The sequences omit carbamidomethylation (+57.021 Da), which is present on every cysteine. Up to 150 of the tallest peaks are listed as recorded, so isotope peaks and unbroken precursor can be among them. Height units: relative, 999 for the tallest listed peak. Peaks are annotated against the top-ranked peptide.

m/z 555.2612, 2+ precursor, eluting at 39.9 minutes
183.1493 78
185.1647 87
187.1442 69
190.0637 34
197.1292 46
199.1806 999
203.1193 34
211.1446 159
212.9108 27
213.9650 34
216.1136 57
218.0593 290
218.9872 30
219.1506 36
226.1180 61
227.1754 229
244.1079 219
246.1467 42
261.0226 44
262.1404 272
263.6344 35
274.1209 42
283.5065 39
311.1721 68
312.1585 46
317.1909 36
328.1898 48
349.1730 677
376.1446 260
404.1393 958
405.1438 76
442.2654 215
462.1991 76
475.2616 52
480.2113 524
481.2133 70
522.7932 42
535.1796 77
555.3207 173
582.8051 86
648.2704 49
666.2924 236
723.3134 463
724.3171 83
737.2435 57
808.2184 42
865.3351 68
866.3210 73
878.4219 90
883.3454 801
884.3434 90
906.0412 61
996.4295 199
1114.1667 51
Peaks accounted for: 262.1404 y2 +DK, 349.1730 y3 +S, 480.2113 y4 +M, 666.2924 y5 +W, 723.3134 y6 +G, 883.3454 y7 +C, 996.4295 y8 +L, 227.1754 b2 +LL, 462.1991 y4-H2O, 865.3351 y7-H2O, 866.3210 y7-NH3, 199.1806 a2, 190.0637 internal-CG-CO, 216.1136 internal-GW-CO, 218.0593 internal-CG, 244.1079 internal-GW, 274.1209 internal-LC, 404.1393 internal-CGW, 535.1796 internal-CGWM, 405.1438 internal-CGW+i, 481.2133 y4+i, 724.3171 y6+i, 884.3434 y7+i
Peptide call: LLCGWMSDK (tentative, 50%); LICGWMSDK (tentative, 50%)
I/L variants: identical fragment masses.

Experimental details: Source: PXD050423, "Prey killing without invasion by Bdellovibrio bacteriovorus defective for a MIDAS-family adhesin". Experimental condition: organism: Escherichia coli prey with Bdellovibrio bacteriovorus predator; strain: B. bacteriovorus HD100 Δbd0875 on E. coli S17-1; material: empty bdelloplasts enriched by Percoll gradient; genotype: predator deletion of bd0875 (MIDAS adhesin). Protease for the digest: trypsin. Spectra from Q Exactive, fragmentation method HCD.